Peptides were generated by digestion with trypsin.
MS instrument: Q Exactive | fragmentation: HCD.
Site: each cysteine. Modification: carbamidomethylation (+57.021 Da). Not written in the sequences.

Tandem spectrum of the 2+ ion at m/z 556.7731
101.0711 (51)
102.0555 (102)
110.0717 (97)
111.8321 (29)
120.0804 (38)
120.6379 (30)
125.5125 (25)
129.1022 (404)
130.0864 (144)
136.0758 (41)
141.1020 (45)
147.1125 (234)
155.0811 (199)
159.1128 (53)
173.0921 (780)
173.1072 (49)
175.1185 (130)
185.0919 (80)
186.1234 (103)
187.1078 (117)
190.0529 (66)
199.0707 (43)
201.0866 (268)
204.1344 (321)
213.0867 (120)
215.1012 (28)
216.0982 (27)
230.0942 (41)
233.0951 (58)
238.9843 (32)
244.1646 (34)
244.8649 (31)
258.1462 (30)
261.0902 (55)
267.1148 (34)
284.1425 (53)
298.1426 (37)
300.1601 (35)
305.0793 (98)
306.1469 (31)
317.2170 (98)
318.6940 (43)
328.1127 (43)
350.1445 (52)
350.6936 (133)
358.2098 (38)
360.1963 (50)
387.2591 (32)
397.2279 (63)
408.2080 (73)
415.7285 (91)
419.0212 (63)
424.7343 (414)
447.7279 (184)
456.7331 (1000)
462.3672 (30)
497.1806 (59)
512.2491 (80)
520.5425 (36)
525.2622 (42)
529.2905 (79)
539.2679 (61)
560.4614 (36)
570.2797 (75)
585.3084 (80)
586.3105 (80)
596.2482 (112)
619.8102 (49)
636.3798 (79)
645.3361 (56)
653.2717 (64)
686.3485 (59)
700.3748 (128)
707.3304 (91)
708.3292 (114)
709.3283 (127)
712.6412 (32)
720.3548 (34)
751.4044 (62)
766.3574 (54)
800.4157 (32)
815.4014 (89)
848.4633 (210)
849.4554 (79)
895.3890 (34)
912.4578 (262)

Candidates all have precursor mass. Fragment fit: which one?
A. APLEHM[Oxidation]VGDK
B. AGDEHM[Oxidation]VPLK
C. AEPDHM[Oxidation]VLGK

Option C. Matched b and y ions: 1 for A, 1 for B and 11 for C.

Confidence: 0.99
Labelled peaks: 102.0555 -> E immonium | 110.0717 -> H immonium | 129.1022 -> y1-H2O | 130.0864 -> y1-NH3 | 147.1125 -> y1 | 173.0921 -> a2 | 185.0919 -> int. PD-CO | 186.1234 -> y2-H2O | 187.1078 -> y2-NH3 | 201.0866 -> b2 | 204.1344 -> y2 | 213.0867 -> int. PD | 298.1426 -> b3 | 317.2170 -> y3 | 318.6940 -> y6-CH4SO++ | 350.1445 -> int. PDH | 350.6936 -> y6++ | 360.1963 -> int. M[Oxidation]VL | 408.2080 -> y7++ | 424.7343 -> y8-CH4SO++ | 447.7279 -> y8-H2O++ | 456.7331 -> y8++ | 497.1806 -> int. PDHM[Oxidation] | 512.2491 -> y9-H2O++ | 596.2482 -> int. PDHM[Oxidation]V | 636.3798 -> y6-CH4SO | 700.3748 -> y6 | 709.3283 -> int. PDHM[Oxidation]VL | 751.4044 -> y7-CH4SO | 815.4014 -> y7 | 848.4633 -> y8-CH4SO | 912.4578 -> y8